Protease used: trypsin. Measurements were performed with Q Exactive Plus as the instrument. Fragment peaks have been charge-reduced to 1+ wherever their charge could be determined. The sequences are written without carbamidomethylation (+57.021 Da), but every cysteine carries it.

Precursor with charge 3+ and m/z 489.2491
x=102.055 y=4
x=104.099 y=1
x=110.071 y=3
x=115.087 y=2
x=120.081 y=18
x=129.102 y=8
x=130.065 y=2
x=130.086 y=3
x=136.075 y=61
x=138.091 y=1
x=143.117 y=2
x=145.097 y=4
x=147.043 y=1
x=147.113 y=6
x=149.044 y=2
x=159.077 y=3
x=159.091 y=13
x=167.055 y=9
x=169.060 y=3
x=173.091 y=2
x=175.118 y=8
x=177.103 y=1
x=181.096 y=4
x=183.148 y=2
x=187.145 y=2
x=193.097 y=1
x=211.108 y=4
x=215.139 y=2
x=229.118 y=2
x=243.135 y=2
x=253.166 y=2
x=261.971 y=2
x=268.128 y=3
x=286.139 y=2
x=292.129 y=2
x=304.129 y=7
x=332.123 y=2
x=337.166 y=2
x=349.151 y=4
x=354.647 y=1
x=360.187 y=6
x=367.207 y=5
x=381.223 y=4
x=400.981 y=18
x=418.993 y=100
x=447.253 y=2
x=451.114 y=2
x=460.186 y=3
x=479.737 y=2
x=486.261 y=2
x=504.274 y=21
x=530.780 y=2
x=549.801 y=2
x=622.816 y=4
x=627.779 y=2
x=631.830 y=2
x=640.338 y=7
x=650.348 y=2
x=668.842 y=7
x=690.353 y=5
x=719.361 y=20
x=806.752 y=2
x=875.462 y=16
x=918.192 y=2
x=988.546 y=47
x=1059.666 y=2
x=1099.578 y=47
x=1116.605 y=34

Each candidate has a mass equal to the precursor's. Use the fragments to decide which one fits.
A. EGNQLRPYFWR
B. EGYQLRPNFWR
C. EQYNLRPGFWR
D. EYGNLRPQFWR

B
The matched b and y ions number 4 for A, 9 for B, 3 for C and 4 for D.

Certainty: 0.99
Peak identities: 175.118 = y1, 719.361 = y5, 360.187 = y5^2, 875.462 = y6, 988.546 = y7, 1116.605 = y8, 640.338 = y9^2, 668.842 = y10^2, 479.737 = b8^2, 486.261 = y7-NH3^2, 1099.578 = y8-NH3, 631.830 = y9-NH3^2, 169.060 = b2-H2O, 332.123 = b3-H2O, 460.186 = b4-H2O, 102.055 = a1, 159.077 = a2, 292.129 = int(YQ), 349.151 = int(GYQ), 120.081 = F immonium, 136.075 = Y immonium, 159.091 = W immonium